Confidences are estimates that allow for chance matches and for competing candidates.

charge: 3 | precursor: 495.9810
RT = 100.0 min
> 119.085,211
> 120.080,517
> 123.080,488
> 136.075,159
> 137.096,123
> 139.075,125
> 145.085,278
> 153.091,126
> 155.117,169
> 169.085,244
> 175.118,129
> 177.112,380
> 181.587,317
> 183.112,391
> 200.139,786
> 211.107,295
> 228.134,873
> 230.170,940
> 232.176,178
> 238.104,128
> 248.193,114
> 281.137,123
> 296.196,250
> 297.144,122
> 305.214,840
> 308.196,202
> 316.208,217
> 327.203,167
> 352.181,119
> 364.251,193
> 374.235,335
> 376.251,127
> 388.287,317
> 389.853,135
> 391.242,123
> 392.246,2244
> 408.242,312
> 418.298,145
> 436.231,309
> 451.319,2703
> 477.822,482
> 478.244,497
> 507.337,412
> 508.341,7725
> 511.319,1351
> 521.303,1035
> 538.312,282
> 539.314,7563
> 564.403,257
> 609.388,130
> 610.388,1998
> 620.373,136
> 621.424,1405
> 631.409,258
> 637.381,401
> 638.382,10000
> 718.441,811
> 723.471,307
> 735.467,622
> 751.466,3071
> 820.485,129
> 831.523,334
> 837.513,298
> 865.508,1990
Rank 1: [+304.2071]-SFVLNLGK[+304.2071]
Reliability: high, 99%
Not ruled out: none
Mods: a TMTpro tag on the N-terminus and a TMTpro tag on K8; Calculated mass: 1484.9212 Da; Precursor error: -0.0 ppm; Explained intensity: 82%; Bonds covered: 7 of 7; Protein: Galectin-1 (Lgals1, P16045)
Peak identities:
y1+ 451.319
y2+ 508.341
y3+ 621.424
y4+ 735.467
b1+ 392.246
b2+ 539.314
b3+ 638.382
b4+ 751.466
b5+ 865.508
y4-NH3+ 718.441
y5-NH3+ 831.523
b2-H2O+ 521.303
b3-H2O+ 620.373
a1+ 364.251
a2+ 511.319
a3+ 610.388
a4+ 723.471
a5+ 837.513
int LN-CO 200.139
int LN 228.134
int VLN 327.203
immonium F 120.080
cleaved tag 305.214

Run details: Taxonomy: Mus musculus. Sample details: material: chondrocytes; extract: phosphopeptide enriched (Fe-NTA); fraction: 12. Cleavage enzyme: trypsin. Tandem mass spectra were obtained on Orbitrap Fusion Lumos.